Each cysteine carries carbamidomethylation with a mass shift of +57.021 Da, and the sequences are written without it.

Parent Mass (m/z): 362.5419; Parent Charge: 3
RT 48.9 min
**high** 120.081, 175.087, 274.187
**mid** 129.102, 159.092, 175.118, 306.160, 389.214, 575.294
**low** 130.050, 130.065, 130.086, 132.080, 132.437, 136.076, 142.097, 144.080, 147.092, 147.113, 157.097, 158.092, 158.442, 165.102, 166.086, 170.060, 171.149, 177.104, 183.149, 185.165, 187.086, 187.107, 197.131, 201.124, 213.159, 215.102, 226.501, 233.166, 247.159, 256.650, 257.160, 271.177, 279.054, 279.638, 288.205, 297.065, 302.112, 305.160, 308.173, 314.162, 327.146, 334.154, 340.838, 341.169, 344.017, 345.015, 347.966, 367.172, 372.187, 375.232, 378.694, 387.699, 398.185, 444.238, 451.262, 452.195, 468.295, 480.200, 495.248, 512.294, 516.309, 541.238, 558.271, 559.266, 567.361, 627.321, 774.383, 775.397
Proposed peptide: VVIFDHTVR (confidence 0.99)
Modified residues: none
Elemental formula: C50H80N14O13
Theoretical neutral mass: 1084.6029 Da
Precursor error: +0.9 ppm
Intensity explained: 51%
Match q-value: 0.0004
Observed mass: 1084.604 Da
Fragment assignments: 120.081 immonium F, 158.092 y1-NH3, 171.149 a2, 175.118 y1, 185.165 int. VI-CO, 201.124 int. TV, 213.159 int. VI, 256.650 y4++, 257.160 y2-NH3, 274.187 y2, 305.160 y5-H2O++, 314.162 y5++, 375.232 y3, 378.694 y6-H2O++, 387.699 y6++, 444.238 y7++, 512.294 y4, 627.321 y5, 774.383 y6

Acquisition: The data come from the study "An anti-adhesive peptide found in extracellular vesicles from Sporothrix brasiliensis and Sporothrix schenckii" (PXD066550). The sample material stems from Sporothrix sp. The protein sample was treated with trypsin for digestion. The mass spectrometer used was Orbitrap Exploris 480, with HCD as the fragmentation method.